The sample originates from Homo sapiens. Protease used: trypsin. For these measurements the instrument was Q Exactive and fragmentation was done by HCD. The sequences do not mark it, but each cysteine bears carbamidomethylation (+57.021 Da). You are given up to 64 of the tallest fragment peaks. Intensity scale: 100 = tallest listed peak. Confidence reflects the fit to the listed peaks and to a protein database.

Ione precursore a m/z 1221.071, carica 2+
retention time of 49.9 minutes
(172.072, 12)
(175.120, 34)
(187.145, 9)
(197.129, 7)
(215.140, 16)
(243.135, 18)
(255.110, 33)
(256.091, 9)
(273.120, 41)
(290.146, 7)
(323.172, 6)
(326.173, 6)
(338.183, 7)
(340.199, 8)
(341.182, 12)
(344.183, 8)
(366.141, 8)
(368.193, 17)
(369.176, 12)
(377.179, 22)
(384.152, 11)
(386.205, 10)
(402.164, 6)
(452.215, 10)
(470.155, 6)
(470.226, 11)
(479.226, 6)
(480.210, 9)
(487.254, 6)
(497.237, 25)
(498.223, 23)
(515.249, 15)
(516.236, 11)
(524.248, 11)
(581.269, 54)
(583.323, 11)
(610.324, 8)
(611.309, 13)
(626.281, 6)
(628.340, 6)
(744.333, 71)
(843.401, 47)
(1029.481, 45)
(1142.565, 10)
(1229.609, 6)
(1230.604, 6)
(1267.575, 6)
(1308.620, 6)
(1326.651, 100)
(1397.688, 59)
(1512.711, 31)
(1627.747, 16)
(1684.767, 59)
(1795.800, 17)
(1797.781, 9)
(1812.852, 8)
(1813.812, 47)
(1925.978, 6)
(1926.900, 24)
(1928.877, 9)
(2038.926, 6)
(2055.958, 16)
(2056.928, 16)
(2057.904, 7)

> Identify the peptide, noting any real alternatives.
  GNTIEIQ[+0.9840]GDDAPSLWVYGFSDR (confidence 99%)

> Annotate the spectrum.
1326.651 = y11+, 744.333 = y6+, 1684.767 = y15+, 1397.688 = y12+, 581.269 = y5+, 843.401 = y7+, 1813.812 = y16+, 1029.481 = y8+, 273.120 = b3+, 175.120 = y1+, 255.110 = b3-H2O+, 1512.711 = y13+, 497.237 = b5-H2O+, 1926.900 = y17+, 498.223 = b5-NH3+, 377.179 = y3+, 243.135 = internal IE, 1795.800 = y16-H2O+, 368.193 = b4-H2O+, 1627.747 = y14+, 215.140 = internal TI, 515.249 = b5+, 611.309 = b6-NH3+, 172.072 = b2+, 369.176 = b4-NH3+, 524.248 = y4+, 583.323 = internal PSLWV, 386.205 = b4+, 1142.565 = y9+, 187.145 = internal TI-CO, 256.091 = b3-NH3+, 344.183 = internal TIE, 610.324 = b6-H2O+, 197.129 = internal TI-H2O, 290.146 = y2+, 1230.604 = y10+ 13C, 487.254 = a5+, 1229.609 = y10+, 326.173 = internal TIE-H2O, 2038.926 = y18-NH3+

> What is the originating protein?
Beta-crystallin B1 (CRYBB1, P53674), residues 161 to 182.